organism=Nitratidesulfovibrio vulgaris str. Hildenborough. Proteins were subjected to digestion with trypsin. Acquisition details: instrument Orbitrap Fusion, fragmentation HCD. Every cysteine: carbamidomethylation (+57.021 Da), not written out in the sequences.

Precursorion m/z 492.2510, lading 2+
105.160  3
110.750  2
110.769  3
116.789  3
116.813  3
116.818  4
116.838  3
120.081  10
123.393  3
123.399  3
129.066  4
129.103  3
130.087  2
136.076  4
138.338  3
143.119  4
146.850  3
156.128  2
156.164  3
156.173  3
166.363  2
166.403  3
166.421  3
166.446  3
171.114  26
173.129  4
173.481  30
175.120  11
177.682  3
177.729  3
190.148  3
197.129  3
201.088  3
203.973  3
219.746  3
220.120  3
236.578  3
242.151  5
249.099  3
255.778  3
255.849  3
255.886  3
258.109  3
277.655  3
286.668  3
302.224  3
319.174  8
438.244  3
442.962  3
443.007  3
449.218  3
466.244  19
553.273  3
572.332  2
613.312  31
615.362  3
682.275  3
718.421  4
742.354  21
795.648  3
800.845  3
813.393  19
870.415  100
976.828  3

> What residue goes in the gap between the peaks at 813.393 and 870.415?
Gap of 57.022 observed, consistent with residue mass 57.021 for glycine (G).

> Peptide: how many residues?
The peptide has 9 residues.

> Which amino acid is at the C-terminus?
Arginine, R.

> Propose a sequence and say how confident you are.
IGAEFFGSR
Est. probability: 0.99

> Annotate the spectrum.
175.120 y1 +R; 319.174 y3 +GS; 466.244 y4 +F; 613.312 y5 +F; 742.354 y6 +E; 813.393 y7 +A; 870.415 y8 +G; 171.114 b2 +IG; 242.151 b3 +A; 449.218 y4-NH3; 143.119 a2; 129.066 int(GA); 201.088 int(AE); 258.109 int(GAE); 120.081 imm(F)

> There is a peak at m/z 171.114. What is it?
The identity of the m/z 171.114 peak is b2: the first 2 residues (IG), charge 1+.

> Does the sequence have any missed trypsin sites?
None were missed.

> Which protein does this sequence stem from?
DNA gyrase subunit B (gyrB, Q72G57), residues 670 to 678.